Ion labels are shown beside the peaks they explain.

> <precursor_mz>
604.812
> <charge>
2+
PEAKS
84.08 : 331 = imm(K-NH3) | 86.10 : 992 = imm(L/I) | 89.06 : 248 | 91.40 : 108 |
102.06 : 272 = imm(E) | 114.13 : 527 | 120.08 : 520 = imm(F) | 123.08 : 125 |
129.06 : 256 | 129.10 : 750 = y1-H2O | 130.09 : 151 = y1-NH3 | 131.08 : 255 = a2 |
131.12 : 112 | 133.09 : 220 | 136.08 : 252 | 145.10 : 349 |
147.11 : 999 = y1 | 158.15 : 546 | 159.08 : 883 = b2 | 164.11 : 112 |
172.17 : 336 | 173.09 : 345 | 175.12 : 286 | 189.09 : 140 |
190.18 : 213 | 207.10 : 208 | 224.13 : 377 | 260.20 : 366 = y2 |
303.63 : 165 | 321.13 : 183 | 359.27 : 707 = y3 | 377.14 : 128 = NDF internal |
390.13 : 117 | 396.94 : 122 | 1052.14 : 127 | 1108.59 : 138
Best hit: TGSENDFVVLK - 0.55; or something else - 0.45
Precursor neutral mass: 1207.609 Da

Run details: The digesting enzyme was trypsin. Instrument = Q Exactive Plus. Where isotope peaks gave a fragment's charge, it was converted to its singly charged m/z.